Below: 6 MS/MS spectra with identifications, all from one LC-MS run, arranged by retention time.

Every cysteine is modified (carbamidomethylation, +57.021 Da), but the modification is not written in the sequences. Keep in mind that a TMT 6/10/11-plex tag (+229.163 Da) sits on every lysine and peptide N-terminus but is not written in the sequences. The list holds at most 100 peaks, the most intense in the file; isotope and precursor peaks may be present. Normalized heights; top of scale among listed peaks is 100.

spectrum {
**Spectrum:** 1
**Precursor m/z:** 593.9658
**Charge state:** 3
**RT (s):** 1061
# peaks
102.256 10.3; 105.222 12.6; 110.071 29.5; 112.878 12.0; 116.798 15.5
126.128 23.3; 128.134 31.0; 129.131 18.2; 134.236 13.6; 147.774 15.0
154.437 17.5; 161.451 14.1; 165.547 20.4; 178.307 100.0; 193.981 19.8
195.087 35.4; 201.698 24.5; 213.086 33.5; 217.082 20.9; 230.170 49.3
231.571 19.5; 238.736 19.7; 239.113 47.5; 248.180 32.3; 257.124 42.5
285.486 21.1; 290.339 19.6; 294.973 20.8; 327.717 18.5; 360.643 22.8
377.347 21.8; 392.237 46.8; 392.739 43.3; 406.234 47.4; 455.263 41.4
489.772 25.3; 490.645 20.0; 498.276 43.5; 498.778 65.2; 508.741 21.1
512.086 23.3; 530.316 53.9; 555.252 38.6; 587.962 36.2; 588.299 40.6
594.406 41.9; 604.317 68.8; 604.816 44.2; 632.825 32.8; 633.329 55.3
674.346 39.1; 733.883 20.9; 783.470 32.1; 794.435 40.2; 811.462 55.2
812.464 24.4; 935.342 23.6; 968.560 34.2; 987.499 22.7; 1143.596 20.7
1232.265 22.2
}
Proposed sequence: RPGAAEPSPDGTTGHT, probability 85%
Formula: C71[13C]4H119N22[15N]O27
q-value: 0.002
Taxon: Mus musculus
Peak annotations: y2+ +HT = 257.124; b6+ = 811.462; b6++ = 406.234; b8++ +PS = 498.276; b10++ +PD = 604.317; b11++ +G = 632.825; b13++ +TT = 733.883; y2-H2O+ = 239.113; y6-H2O+ = 555.252; b6-NH3+ = 794.435; b12-H2O++ = 674.346; a6+ = 783.470; precursor-H2O+++ = 587.962; imm H = 110.071; tag ion = 230.170; reporter = 126.128; reporter = 128.134; reporter = 129.131; precursor-H2O+++ iso1 = 588.299; b10++ iso1 = 604.816; b6+ iso1 = 812.464

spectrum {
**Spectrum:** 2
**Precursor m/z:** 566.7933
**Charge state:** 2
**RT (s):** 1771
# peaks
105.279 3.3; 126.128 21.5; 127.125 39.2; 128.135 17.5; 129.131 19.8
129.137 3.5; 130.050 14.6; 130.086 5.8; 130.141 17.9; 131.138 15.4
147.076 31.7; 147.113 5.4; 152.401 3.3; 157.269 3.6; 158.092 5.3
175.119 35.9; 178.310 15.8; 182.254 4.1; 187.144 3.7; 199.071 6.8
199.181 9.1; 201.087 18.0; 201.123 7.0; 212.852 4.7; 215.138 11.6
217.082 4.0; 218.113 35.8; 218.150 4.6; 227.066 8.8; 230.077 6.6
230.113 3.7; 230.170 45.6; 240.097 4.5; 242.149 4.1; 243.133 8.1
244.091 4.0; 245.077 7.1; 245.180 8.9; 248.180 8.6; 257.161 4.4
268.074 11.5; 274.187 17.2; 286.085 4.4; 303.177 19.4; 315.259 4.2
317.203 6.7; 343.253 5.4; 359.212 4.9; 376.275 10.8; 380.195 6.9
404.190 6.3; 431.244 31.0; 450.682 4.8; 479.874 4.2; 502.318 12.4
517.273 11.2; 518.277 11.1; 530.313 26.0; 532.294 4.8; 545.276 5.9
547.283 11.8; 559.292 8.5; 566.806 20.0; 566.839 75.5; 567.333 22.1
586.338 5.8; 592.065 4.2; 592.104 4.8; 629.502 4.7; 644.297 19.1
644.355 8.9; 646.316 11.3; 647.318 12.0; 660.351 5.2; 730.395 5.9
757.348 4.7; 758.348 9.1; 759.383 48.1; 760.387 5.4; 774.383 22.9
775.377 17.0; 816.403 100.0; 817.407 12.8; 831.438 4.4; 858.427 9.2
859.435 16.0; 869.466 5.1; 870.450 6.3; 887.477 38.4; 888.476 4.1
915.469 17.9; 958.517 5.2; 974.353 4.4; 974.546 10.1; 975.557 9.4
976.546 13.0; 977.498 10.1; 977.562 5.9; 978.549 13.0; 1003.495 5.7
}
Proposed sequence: SNVNDGVAQ, probability 99%
Formula: C43[13C]4H78N13[15N]O18
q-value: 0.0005
Taxon: Mus musculus
Peak annotations: y1+ +Q = 147.076; y2+ +A = 218.113; b1+ +S = 317.203; b2+ +N = 431.244; b3+ +V = 530.313; b4+ +N = 644.355; b5+ +D = 759.383; b6+ +G = 816.403; b7+ +V = 915.469; y2-NH3+ = 201.087; a3+ = 502.318; a7+ = 887.477; tag ion = 230.170; reporter = 126.128; reporter = 127.125; reporter = 128.135; reporter = 129.131; reporter = 129.137; reporter = 130.141; reporter = 131.138; b5+ iso1 = 760.387; b6+ iso1 = 817.407; a7+ iso1 = 888.476

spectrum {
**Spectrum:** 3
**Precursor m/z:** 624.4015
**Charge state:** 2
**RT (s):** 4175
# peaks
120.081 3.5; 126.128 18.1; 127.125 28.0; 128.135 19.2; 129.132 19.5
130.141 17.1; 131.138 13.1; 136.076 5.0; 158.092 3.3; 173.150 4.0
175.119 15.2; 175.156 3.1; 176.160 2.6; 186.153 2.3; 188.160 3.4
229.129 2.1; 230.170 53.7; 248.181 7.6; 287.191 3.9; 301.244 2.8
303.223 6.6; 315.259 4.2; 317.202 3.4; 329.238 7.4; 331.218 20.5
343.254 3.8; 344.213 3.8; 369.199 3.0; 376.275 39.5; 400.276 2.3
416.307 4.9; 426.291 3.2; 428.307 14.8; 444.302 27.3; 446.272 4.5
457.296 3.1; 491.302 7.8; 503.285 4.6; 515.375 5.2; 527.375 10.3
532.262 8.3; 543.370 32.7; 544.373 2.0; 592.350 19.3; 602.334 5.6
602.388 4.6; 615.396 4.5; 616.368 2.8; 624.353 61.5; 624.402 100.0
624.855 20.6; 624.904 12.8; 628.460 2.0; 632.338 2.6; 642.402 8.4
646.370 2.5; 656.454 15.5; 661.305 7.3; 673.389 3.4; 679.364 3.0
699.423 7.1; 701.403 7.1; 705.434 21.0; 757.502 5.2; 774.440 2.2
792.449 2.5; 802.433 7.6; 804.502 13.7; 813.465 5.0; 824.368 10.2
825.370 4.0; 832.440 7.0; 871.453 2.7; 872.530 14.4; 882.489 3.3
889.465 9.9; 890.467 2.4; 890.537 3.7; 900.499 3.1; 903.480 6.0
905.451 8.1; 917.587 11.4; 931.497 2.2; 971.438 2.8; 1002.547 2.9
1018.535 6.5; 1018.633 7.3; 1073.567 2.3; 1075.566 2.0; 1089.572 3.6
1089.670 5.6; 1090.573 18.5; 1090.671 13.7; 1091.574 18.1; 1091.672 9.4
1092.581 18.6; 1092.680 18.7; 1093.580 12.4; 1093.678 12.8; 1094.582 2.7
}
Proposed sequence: TLVITDK, probability 99%
Formula: C51[13C]8H104N10[15N]2O16
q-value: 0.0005
Taxon: Mus musculus
Peak annotations: y1+ +K = 376.275; y2+ +D = 491.302; y3+ +T = 592.350; y4+ +I = 705.434; y5+ +V = 804.502; y6+ +L = 917.587; b1+ +T = 331.218; b2+ +L = 444.302; b3+ +V = 543.370; b4+ +I = 656.454; b5+ +T = 757.502; b6+ +D = 872.530; y4-H2O++ = 344.213; b2-H2O+ = 426.291; a1+ = 303.223; a2+ = 416.307; a3+ = 515.375; a4+ = 628.460; precursor-H2O++ = 615.396; precursor++ = 624.402; tag ion = 230.170; reporter = 126.128; reporter = 127.125; reporter = 128.135; reporter = 129.132; reporter = 130.141; reporter = 131.138; b3+ iso1 = 544.373; precursor++ iso1 = 624.904

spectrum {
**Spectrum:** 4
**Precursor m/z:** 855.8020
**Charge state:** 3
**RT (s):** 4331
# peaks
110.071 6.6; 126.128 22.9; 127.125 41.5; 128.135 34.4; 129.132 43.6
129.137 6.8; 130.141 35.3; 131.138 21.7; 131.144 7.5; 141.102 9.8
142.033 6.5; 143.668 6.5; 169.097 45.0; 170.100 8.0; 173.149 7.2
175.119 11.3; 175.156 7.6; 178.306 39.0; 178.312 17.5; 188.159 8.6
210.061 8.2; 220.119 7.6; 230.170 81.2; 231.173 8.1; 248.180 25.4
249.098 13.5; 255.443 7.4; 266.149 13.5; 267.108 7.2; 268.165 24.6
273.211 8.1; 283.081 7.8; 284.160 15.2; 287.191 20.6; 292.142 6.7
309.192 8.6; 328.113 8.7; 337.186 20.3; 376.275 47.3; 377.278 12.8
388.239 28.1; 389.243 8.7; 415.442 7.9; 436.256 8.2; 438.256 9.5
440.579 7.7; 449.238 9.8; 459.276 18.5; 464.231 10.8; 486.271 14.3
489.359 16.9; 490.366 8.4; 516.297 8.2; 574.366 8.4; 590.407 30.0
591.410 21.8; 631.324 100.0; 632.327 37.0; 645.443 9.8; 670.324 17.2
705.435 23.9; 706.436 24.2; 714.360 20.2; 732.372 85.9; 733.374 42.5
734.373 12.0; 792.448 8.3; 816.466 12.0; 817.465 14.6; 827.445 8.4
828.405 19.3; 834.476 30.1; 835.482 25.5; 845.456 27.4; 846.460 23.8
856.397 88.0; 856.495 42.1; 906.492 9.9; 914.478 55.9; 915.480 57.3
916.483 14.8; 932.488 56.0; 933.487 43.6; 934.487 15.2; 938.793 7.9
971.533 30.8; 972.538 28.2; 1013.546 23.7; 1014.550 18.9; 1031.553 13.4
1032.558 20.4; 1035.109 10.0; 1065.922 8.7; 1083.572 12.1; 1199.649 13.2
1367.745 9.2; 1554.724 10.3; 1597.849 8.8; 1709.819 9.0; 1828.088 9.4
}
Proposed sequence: SAAGDTLSVPAPAVQHEDTIK, probability 99%
Formula: C106[13C]8H187N27[15N]2O37
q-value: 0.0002
Taxon: Mus musculus
Peak annotations: y1+ +K = 376.275; y2+ +I = 489.359; y3+ +T = 590.407; y4+ +D = 705.435; y5+ +E = 834.476; y6+ +H = 971.533; y6++ = 486.271; y13++ = 817.465; b2+ +SA = 388.239; b3+ +A = 459.276; b4+ +G = 516.297; b5+ +D = 631.324; b6+ +T = 732.372; b7+ +L = 845.456; b8+ +S = 932.488; b9+ +V = 1031.553; b11+ +PA = 1199.649; b13+ +PA = 1367.745; y3-NH3++ = 287.191; y5-H2O+ = 816.466; b6-H2O+ = 714.360; b7-H2O+ = 827.445; b8-H2O+ = 914.478; b9-H2O+ = 1013.546; internal-PA-CO = 141.102; internal-PA = 169.097; internal-HE-H2O = 249.098; internal-PAP = 266.149; internal-HE = 267.108; internal-VPA = 268.165; internal-SVP = 284.160; internal-PAPA = 337.186; internal-PAPAV = 436.256; imm H = 110.071; tag ion = 230.170; reporter = 126.128; reporter = 127.125; reporter = 128.135; reporter = 129.132; reporter = 129.137; reporter = 130.141; reporter = 131.138; reporter = 131.144; internal-PA iso1 = 170.100; tag ion iso1 = 231.173; y1+ iso1 = 377.278; b2+ iso1 = 389.243; y2+ iso1 = 490.366; y3+ iso1 = 591.410; b5+ iso1 = 632.327; b6+ iso1 = 733.374; b6+ iso2 = 734.373; y5+ iso1 = 835.482; b7+ iso1 = 846.460; b8-H2O+ iso1 = 915.480; b8-H2O+ iso2 = 916.483; b8+ iso1 = 933.487; b8+ iso2 = 934.487; y6+ iso1 = 972.538; b9-H2O+ iso1 = 1014.550

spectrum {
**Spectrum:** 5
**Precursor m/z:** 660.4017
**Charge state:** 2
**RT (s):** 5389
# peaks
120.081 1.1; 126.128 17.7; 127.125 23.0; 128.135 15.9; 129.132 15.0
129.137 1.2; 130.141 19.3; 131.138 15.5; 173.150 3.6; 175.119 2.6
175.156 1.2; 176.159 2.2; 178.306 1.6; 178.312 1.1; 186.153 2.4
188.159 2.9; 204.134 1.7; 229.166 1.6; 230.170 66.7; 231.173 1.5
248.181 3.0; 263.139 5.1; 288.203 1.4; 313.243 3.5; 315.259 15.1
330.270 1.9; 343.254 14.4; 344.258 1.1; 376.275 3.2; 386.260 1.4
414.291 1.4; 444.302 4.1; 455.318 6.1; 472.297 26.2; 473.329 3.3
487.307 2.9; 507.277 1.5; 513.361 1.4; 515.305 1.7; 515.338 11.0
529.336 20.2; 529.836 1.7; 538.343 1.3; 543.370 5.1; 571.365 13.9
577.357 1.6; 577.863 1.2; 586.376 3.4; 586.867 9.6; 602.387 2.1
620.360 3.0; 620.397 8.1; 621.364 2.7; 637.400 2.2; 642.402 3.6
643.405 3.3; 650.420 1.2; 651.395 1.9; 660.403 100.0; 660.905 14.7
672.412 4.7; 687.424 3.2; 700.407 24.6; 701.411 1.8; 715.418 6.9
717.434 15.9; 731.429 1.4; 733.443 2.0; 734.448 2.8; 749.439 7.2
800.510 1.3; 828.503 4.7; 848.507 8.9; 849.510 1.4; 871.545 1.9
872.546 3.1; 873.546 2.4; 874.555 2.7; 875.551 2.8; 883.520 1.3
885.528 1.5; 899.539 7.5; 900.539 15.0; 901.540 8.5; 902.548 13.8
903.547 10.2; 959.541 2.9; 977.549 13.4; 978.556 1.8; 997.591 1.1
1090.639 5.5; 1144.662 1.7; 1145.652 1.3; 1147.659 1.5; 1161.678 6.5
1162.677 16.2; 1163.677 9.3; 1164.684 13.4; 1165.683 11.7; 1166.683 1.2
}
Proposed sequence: IEVEKPF, probability 95%
Formula: C57[13C]8H104N10[15N]2O16
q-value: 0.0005
Taxon: Mus musculus
Peak annotations: y2+ +PF = 263.139; y3+ +K = 620.397; y4+ +E = 749.439; y5+ +V = 848.507; y6+ +E = 977.549; b1+ +I = 343.254; b2+ +E = 472.297; b3+ +V = 571.365; b4+ +E = 700.407; b5++ +K = 529.336; y3-H2O+ = 602.387; y4-H2O+ = 731.429; y6-H2O+ = 959.541; a1+ = 315.259; a2+ = 444.302; a3+ = 543.370; a4+ = 672.412; precursor-H2O++ = 651.395; precursor++ = 660.403; internal-VEK = 586.376; internal-EVEK = 715.418; imm F = 120.081; tag ion = 230.170; reporter = 126.128; reporter = 127.125; reporter = 128.135; reporter = 129.132; reporter = 129.137; reporter = 130.141; reporter = 131.138; tag ion iso1 = 231.173; b1+ iso1 = 344.258; b5++ iso1 = 529.836; precursor++ iso1 = 660.905; b4+ iso1 = 701.411; y5+ iso1 = 849.510; y6+ iso1 = 978.556

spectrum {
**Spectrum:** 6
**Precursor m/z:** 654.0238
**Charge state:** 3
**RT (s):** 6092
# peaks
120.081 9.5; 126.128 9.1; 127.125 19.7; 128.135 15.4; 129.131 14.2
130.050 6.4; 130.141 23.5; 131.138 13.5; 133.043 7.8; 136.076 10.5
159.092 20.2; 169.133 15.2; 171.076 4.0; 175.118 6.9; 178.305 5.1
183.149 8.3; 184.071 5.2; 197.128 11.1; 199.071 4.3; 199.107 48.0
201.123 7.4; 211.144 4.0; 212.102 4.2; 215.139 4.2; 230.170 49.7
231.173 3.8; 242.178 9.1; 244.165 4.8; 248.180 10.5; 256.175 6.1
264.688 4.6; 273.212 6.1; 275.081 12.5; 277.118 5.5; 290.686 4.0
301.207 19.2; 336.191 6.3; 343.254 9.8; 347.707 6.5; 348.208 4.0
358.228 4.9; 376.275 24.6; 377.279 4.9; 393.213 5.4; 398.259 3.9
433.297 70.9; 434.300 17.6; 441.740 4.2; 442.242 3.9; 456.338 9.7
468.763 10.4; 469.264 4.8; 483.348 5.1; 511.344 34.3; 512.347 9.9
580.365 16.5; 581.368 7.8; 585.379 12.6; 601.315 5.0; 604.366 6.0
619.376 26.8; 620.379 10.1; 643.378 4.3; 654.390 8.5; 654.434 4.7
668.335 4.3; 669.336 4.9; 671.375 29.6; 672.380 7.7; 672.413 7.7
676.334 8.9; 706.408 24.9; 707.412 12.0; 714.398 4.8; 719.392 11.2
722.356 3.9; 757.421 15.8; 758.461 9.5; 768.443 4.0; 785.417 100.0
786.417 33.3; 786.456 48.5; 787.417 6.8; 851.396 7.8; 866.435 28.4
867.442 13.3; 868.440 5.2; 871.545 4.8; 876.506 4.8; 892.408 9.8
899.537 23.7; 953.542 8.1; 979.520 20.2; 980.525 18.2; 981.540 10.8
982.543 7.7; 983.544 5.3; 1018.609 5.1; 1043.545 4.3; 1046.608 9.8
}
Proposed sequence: APICNPVLCSWGK, probability 99%
Formula: C82[13C]8H144N20[15N]2O22S2
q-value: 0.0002
Taxon: Mus musculus
Peak annotations: y1+ +K = 376.275; y2+ +G = 433.297; y3+ +W = 619.376; y4+ +S = 706.408; y5+ +C = 866.435; y6+ +L = 979.520; b1+ +A = 301.207; b2+ +P = 398.259; b3+ +I = 511.344; b4+ +C = 671.375; b5+ +N = 785.417; a1+ = 273.212; a3+ = 483.348; a4+ = 643.378; a5+ = 757.421; precursor++ = 980.525; imm C(cam) = 133.043; imm W = 159.092; tag ion = 230.170; reporter = 126.128; reporter = 127.125; reporter = 128.135; reporter = 129.131; reporter = 130.141; reporter = 131.138; tag ion iso1 = 231.173; y1+ iso1 = 377.279; y2+ iso1 = 434.300; b3+ iso1 = 512.347; y3+ iso1 = 620.379; b4+ iso1 = 672.380; y4+ iso1 = 707.412; b5+ iso1 = 786.417; b5+ iso2 = 787.417; y5+ iso1 = 867.442; y5+ iso2 = 868.440

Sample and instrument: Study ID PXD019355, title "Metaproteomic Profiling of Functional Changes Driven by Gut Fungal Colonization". The sample under study is from Mus musculus. The sample: material: jejunal tissue. For digestion, trypsin was used. The instrument in this experiment was Orbitrap Fusion Lumos; ions were fragmented by HCD.